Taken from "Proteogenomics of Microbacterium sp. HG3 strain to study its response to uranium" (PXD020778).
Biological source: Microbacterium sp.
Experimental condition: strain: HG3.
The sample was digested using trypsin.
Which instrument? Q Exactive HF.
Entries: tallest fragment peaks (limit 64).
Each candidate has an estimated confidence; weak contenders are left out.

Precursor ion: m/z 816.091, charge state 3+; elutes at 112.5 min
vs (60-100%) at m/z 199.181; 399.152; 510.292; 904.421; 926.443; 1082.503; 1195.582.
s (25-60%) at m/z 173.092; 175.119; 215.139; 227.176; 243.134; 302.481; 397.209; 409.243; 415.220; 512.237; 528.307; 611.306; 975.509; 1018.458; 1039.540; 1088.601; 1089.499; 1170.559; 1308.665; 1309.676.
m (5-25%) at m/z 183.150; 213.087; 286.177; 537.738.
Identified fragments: 409.243 (y3 +YVK), 510.292 (y4 +T), 1082.503 (y9), 1195.582 (y10 +L), 1308.665 (y11 +L), 173.092 (b2 +TA), 286.177 (b3 +I), 415.220 (b4 +E), 528.307 (b5 +L), 926.443 (b9), 1039.540 (b10 +L), 397.209 (b4-H2O), 199.181 (internal-LL-CO), 213.087 (internal-PD), 215.139 (internal-LT), 227.176 (internal-LL), 243.134 (internal-IE), 399.152 (internal-PDAD), 512.237 (internal-PDADL), 611.306 (internal-PDADLV), 1309.676 (y11 M+1)
ID: TAIELPDADLVLLNDDDLTYVK
How sure: 0.99
Lower-ranked matches: none
Modifications: none | Elemental formula: C109H176N24O39 | Theoretical neutral mass: 2445.2527 Da | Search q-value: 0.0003 | Neutral mass: 2445.251 Da